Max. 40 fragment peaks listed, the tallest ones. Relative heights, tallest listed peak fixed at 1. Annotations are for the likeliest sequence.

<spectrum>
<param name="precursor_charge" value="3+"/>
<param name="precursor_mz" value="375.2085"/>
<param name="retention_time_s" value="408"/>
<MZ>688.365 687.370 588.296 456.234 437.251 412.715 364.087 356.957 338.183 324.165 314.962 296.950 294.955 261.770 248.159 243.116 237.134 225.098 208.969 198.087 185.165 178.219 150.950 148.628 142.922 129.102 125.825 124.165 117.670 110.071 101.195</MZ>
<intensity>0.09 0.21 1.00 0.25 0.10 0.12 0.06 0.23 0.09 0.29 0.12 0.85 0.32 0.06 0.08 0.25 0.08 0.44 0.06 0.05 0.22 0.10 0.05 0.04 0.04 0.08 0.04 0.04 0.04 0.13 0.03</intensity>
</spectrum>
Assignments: y2 at 248.159, y5 at 588.296, y6 at 687.370, y7^2 at 412.715, y8^2 at 456.234, b4 at 437.251, y1-18 at 129.102, a2 at 185.165, SHV internal at 324.165, ISH internal at 338.183, Imm-H at 110.071, y6 13C at 688.365
Sequences that fit:
1. VISHVPENTK [almost certain]
PTMs: none
Formula: C49H82N14O16
Intensity explained: 48%
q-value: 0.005
Measured neutral mass: 1122.604 Da
Stretches of unproven order: V1-I2, P6-N8, T9-K10

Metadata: Recorded for this sample: run type: standard; material: synthetic tryptic peptide pool. MS instrument: Orbitrap Fusion ETD | fragmentation: HCD. The sample consists of synthetic peptides.